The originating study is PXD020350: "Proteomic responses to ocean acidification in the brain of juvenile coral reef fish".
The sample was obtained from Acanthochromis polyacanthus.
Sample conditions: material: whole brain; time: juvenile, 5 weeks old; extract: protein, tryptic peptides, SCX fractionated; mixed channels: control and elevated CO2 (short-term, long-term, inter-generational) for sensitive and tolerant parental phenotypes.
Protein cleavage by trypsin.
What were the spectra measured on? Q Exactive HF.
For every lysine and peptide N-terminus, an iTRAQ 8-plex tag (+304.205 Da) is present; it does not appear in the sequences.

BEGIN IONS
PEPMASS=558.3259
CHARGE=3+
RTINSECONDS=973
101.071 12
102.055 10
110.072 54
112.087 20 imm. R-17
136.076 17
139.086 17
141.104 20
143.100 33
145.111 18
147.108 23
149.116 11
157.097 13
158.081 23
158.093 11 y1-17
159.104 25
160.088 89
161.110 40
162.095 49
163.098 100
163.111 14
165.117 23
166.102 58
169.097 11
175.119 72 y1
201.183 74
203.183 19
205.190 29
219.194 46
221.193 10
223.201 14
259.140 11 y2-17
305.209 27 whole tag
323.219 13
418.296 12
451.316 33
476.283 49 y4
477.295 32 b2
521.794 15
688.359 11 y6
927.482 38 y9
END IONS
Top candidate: TAIRPAAPDSLTR (90%)
Elemental formula: C65[13C]7H125N22[15N]O22
Matched intensity: 23%
Bond coverage: 5 of 12
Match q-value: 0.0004
Neutral mass: 1671.956 Da
Order not fixed by the main ion series: T1-A2, I3-R4, P5-A7, P8-D9, S10-T12